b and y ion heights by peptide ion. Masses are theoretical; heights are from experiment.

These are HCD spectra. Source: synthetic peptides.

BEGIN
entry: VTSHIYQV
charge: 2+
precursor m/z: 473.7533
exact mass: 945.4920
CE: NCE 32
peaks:
- mz=118.086, height=85.99, annotation=y1+
- mz=201.123, height=27.00, annotation=b2+
- mz=246.145, height=12.00, annotation=y2+
- mz=269.653, height=3.00, annotation=b5++
- mz=351.184, height=6.00, annotation=b6++
- mz=409.208, height=4.00, annotation=y3+
- mz=415.214, height=9.00, annotation=b7++
- mz=425.214, height=87.01, annotation=b4+
- mz=538.298, height=100.00, annotation=b5+
- mz=701.362, height=56.98, annotation=b6+
- mz=746.383, height=6.00, annotation=y6+
- mz=829.420, height=30.00, annotation=b7+
- mz=847.431, height=10.00, annotation=y7+
END

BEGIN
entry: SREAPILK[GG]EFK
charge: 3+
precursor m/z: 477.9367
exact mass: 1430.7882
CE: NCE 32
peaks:
- mz=147.113, height=9.00, annotation=y1+
- mz=222.614, height=4.00, annotation=b4++
- mz=244.140, height=2.00, annotation=b2+
- mz=271.140, height=49.00, annotation=b5++
- mz=294.181, height=17.00, annotation=y2+
- mz=327.682, height=2.00, annotation=b6++
- mz=373.183, height=7.00, annotation=b3+
- mz=389.727, height=4.00, annotation=y5++
- mz=423.224, height=12.00, annotation=y3+
- mz=444.220, height=100.00, annotation=b4+
- mz=505.293, height=1.00, annotation=b8++
- mz=541.273, height=10.00, annotation=b5+
- mz=654.357, height=60.99, annotation=b6+
- mz=665.362, height=50.98, annotation=y4+
- mz=767.441, height=12.00, annotation=b7+
- mz=778.446, height=50.98, annotation=y5+
- mz=891.530, height=6.00, annotation=y6+
END

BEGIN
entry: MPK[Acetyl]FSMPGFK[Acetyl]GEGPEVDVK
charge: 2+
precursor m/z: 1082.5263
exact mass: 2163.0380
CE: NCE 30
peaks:
- mz=147.113, height=12.00, annotation=y1+
- mz=229.101, height=5.00, annotation=b2+
- mz=246.181, height=30.00, annotation=y2+
- mz=361.208, height=21.00, annotation=y3+
- mz=399.206, height=96.00, annotation=b3+
- mz=460.277, height=9.00, annotation=y4+
- mz=546.274, height=31.01, annotation=b4+
- mz=589.319, height=1.00, annotation=y5+
- mz=633.307, height=38.99, annotation=b5+
- mz=686.372, height=14.00, annotation=y6+
- mz=700.856, height=10.00, annotation=y13++
- mz=743.393, height=37.99, annotation=y7+
- mz=764.347, height=24.00, annotation=b6+
- mz=861.400, height=1.00, annotation=b7+
- mz=872.436, height=7.00, annotation=y8+
- mz=929.457, height=32.01, annotation=y9+
- mz=1017.006, height=8.00, annotation=y18++
- mz=1065.490, height=3.00, annotation=b9+
- mz=1099.563, height=14.00, annotation=y10+
- mz=1235.595, height=6.00, annotation=b10+
- mz=1246.631, height=4.00, annotation=y11+
- mz=1303.653, height=7.00, annotation=y12+
- mz=1400.706, height=100.00, annotation=y13+
- mz=1421.659, height=3.00, annotation=b12+
- mz=1478.681, height=1.00, annotation=b13+
- mz=1531.746, height=10.00, annotation=y14+
- mz=1618.778, height=15.00, annotation=y15+
- mz=1765.847, height=9.00, annotation=y16+
END

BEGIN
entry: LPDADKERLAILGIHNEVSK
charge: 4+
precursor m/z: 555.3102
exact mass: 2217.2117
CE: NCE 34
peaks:
- mz=147.113, height=28.12, annotation=y1+
- mz=211.144, height=12.50, annotation=b2+
- mz=234.145, height=40.62, annotation=y2+
- mz=326.171, height=3.12, annotation=b3+
- mz=333.213, height=12.50, annotation=y3+
- mz=357.182, height=50.00, annotation=y6++
- mz=413.725, height=6.25, annotation=y7++
- mz=442.235, height=12.50, annotation=y8++
- mz=462.256, height=9.38, annotation=y4+
- mz=463.241, height=6.25, annotation=b8++
- mz=555.301, height=59.38, annotation=b10++
- mz=569.669, height=21.88, annotation=y15+++
- mz=576.299, height=37.50, annotation=y5+
- mz=586.328, height=6.25, annotation=b16+++
- mz=608.011, height=9.38, annotation=y16+++
- mz=611.843, height=15.62, annotation=b11++
- mz=629.343, height=9.38, annotation=b17+++
- mz=631.690, height=46.88, annotation=y17+++
- mz=670.032, height=84.38, annotation=y18+++
- mz=696.896, height=25.00, annotation=b13++
- mz=702.383, height=100.00, annotation=y19+++
- mz=713.358, height=31.25, annotation=y6+
- mz=753.438, height=3.12, annotation=b14++
- mz=789.952, height=6.25, annotation=y14++
- mz=826.442, height=6.25, annotation=y7+
- mz=853.999, height=6.25, annotation=y15++
- mz=883.463, height=21.88, annotation=y8+
- mz=911.513, height=6.25, annotation=y16++
- mz=947.031, height=6.25, annotation=y17++
- mz=996.547, height=15.62, annotation=y9+
- mz=1004.545, height=9.38, annotation=y18++
- mz=1109.595, height=6.25, annotation=b10+
- mz=1392.785, height=3.12, annotation=b13+
END

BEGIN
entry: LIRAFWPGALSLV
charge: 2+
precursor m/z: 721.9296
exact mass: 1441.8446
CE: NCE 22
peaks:
- mz=118.086, height=2.08, annotation=y1+
- mz=227.175, height=6.25, annotation=b2+
- mz=231.170, height=52.10, annotation=y2+
- mz=318.202, height=27.08, annotation=y3+
- mz=383.277, height=6.25, annotation=b3+
- mz=431.286, height=14.59, annotation=y4+
- mz=442.761, height=2.08, annotation=b7++
- mz=454.314, height=4.17, annotation=b4+
- mz=471.271, height=6.25, annotation=b8++
- mz=506.790, height=79.15, annotation=b9++
- mz=563.332, height=68.75, annotation=b10++
- mz=601.382, height=25.00, annotation=b5+
- mz=606.848, height=95.85, annotation=b11++
- mz=656.398, height=93.75, annotation=y7+
- mz=663.390, height=27.08, annotation=b12++
- mz=787.461, height=100.00, annotation=b6+
- mz=842.477, height=12.50, annotation=y8+
- mz=884.514, height=2.08, annotation=b7+
- mz=941.536, height=6.25, annotation=b8+
- mz=1012.573, height=29.17, annotation=b9+
- mz=1125.657, height=33.33, annotation=b10+
- mz=1212.689, height=29.17, annotation=b11+
- mz=1216.684, height=4.17, annotation=y11+
END

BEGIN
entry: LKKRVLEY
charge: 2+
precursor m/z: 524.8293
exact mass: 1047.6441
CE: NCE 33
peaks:
- mz=182.081, height=18.99, annotation=y1+
- mz=242.186, height=7.00, annotation=b2+
- mz=311.124, height=3.00, annotation=y2+
- mz=313.229, height=2.00, annotation=b5++
- mz=369.771, height=8.00, annotation=b6++
- mz=370.281, height=3.00, annotation=b3+
- mz=404.240, height=3.00, annotation=y6++
- mz=434.292, height=38.99, annotation=b7++
- mz=468.287, height=41.99, annotation=y7++
- mz=526.382, height=5.00, annotation=b4+
- mz=625.451, height=9.00, annotation=b5+
- mz=679.377, height=15.00, annotation=y5+
- mz=738.535, height=18.01, annotation=b6+
- mz=807.472, height=100.00, annotation=y6+
- mz=867.577, height=20.00, annotation=b7+
- mz=935.567, height=18.01, annotation=y7+
END

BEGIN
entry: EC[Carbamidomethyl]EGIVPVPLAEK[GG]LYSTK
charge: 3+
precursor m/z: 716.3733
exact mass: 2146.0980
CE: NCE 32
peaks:
- mz=147.113, height=4.00, annotation=y1+
- mz=248.160, height=4.00, annotation=y2+
- mz=290.081, height=10.00, annotation=b2+
- mz=335.193, height=10.00, annotation=y3+
- mz=419.123, height=3.00, annotation=b3+
- mz=476.145, height=5.00, annotation=b4+
- mz=498.256, height=11.00, annotation=y4+
- mz=527.282, height=3.00, annotation=y8++
- mz=583.824, height=2.00, annotation=y9++
- mz=589.229, height=12.00, annotation=b5+
- mz=611.340, height=8.00, annotation=y5+
- mz=632.351, height=100.00, annotation=y10++
- mz=681.885, height=3.00, annotation=y11++
- mz=688.297, height=22.00, annotation=b6+
- mz=730.411, height=13.00, annotation=y12++
- mz=779.946, height=13.00, annotation=y13++
- mz=785.350, height=5.00, annotation=b7+
- mz=853.478, height=8.00, annotation=y6+
- mz=884.418, height=6.00, annotation=b8+
- mz=929.520, height=6.00, annotation=y16++
- mz=982.520, height=12.00, annotation=y7+
- mz=1053.557, height=27.00, annotation=y8+
- mz=1166.642, height=9.00, annotation=y9+
- mz=1263.694, height=54.98, annotation=y10+
- mz=1362.763, height=3.00, annotation=y11+
- mz=1459.816, height=12.00, annotation=y12+
END

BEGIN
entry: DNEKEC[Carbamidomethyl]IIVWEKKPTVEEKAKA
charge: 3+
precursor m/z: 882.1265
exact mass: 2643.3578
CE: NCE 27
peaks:
- mz=218.150, height=31.01, annotation=y2+
- mz=230.077, height=17.00, annotation=b2+
- mz=289.187, height=10.00, annotation=y3+
- mz=359.120, height=12.00, annotation=b3+
- mz=417.282, height=12.00, annotation=y4+
- mz=486.772, height=8.00, annotation=y9++
- mz=487.215, height=8.00, annotation=b4+
- mz=550.819, height=12.00, annotation=y10++
- mz=614.867, height=18.99, annotation=y11++
- mz=616.257, height=18.99, annotation=b5+
- mz=675.367, height=10.00, annotation=y6+
- mz=679.388, height=8.00, annotation=y12++
- mz=772.428, height=17.00, annotation=y13++
- mz=821.962, height=8.00, annotation=y14++
- mz=836.922, height=97.02, annotation=b13++
- mz=889.372, height=12.00, annotation=b7+
- mz=972.536, height=100.00, annotation=y9+
- mz=1002.456, height=12.00, annotation=b8+
- mz=1015.061, height=20.00, annotation=y17++
- mz=1079.583, height=50.98, annotation=y18++
- mz=1100.631, height=21.00, annotation=y10+
- mz=1101.525, height=25.00, annotation=b9+
- mz=1143.630, height=13.00, annotation=y19++
- mz=1178.596, height=17.00, annotation=b19++
- mz=1214.115, height=14.00, annotation=b20++
- mz=1287.604, height=10.00, annotation=b10+
END

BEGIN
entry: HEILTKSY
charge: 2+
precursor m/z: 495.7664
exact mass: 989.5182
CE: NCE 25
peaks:
- mz=182.081, height=30.00, annotation=y1+
- mz=267.109, height=98.00, annotation=b2+
- mz=269.113, height=100.00, annotation=y2+
- mz=361.713, height=10.00, annotation=b6++
- mz=380.193, height=36.01, annotation=b3+
- mz=397.208, height=21.00, annotation=y3+
- mz=405.229, height=85.01, annotation=b7++
- mz=493.277, height=45.00, annotation=b4+
- mz=498.256, height=22.00, annotation=y4+
- mz=594.325, height=58.01, annotation=b5+
- mz=611.340, height=33.01, annotation=y5+
- mz=722.420, height=64.01, annotation=b6+
- mz=724.424, height=66.99, annotation=y6+
- mz=853.467, height=38.99, annotation=y7+
END

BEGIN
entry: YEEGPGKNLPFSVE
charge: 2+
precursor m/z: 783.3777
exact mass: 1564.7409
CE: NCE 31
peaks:
- mz=148.060, height=36.01, annotation=y1+
- mz=247.129, height=49.00, annotation=y2+
- mz=293.113, height=100.00, annotation=b2+
- mz=334.161, height=16.00, annotation=y3+
- mz=422.156, height=20.00, annotation=b3+
- mz=479.177, height=9.00, annotation=b4+
- mz=481.229, height=7.00, annotation=y4+
- mz=494.740, height=4.00, annotation=b9++
- mz=543.267, height=11.00, annotation=b10++
- mz=544.293, height=6.00, annotation=y10++
- mz=578.282, height=58.98, annotation=y5+
- mz=637.325, height=11.00, annotation=y12++
- mz=660.317, height=12.00, annotation=b12++
- mz=691.366, height=8.00, annotation=y6+
- mz=875.389, height=14.00, annotation=b8+
- mz=933.504, height=5.00, annotation=y8+
- mz=988.473, height=72.02, annotation=b9+
- mz=990.525, height=8.00, annotation=y9+
- mz=1087.578, height=31.01, annotation=y10+
- mz=1144.600, height=25.00, annotation=y11+
- mz=1232.595, height=14.00, annotation=b11+
- mz=1273.642, height=13.00, annotation=y12+
- mz=1319.627, height=17.00, annotation=b12+
- mz=1418.695, height=5.00, annotation=b13+
END

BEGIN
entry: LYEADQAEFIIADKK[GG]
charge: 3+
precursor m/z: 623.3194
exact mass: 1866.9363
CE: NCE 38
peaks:
- mz=261.156, height=56.01, annotation=y1+
- mz=277.155, height=29.00, annotation=b2+
- mz=389.251, height=70.02, annotation=y2+
- mz=406.197, height=11.00, annotation=b3+
- mz=477.234, height=10.00, annotation=b4+
- mz=504.278, height=52.00, annotation=y3+
- mz=575.315, height=100.00, annotation=y4+
- mz=592.261, height=10.00, annotation=b5+
- mz=688.399, height=95.02, annotation=y5+
- mz=720.320, height=9.00, annotation=b6+
- mz=791.357, height=17.00, annotation=b7+
- mz=801.483, height=24.00, annotation=y6+
- mz=920.400, height=12.00, annotation=b8+
- mz=948.551, height=17.00, annotation=y7+
- mz=1067.468, height=5.00, annotation=b9+
- mz=1077.594, height=8.00, annotation=y8+
- mz=1148.631, height=6.00, annotation=y9+
END

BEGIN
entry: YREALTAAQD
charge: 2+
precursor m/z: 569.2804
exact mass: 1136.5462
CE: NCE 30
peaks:
- mz=134.045, height=6.00, annotation=y1+
- mz=262.103, height=38.99, annotation=y2+
- mz=333.140, height=11.00, annotation=y3+
- mz=367.695, height=4.00, annotation=b6++
- mz=403.214, height=28.00, annotation=b7++
- mz=438.732, height=13.00, annotation=b8++
- mz=505.225, height=4.00, annotation=y5+
- mz=520.251, height=7.00, annotation=b4+
- mz=633.336, height=23.00, annotation=b5+
- mz=734.383, height=37.99, annotation=b6+
- mz=805.420, height=100.00, annotation=b7+
- mz=876.457, height=99.02, annotation=b8+
- mz=1004.516, height=4.00, annotation=b9+
END

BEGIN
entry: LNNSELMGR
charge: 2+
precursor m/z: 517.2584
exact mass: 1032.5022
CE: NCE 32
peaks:
- mz=175.119, height=9.00, annotation=y1+
- mz=228.134, height=42.99, annotation=b2+
- mz=232.140, height=28.00, annotation=y2+
- mz=342.177, height=6.00, annotation=b3+
- mz=363.181, height=36.01, annotation=y3+
- mz=429.209, height=2.00, annotation=b4+
- mz=476.265, height=54.00, annotation=y4+
- mz=558.252, height=1.00, annotation=b5+
- mz=605.308, height=38.99, annotation=y5+
- mz=692.340, height=58.98, annotation=y6+
- mz=806.383, height=100.00, annotation=y7+
- mz=920.425, height=39.99, annotation=y8+
END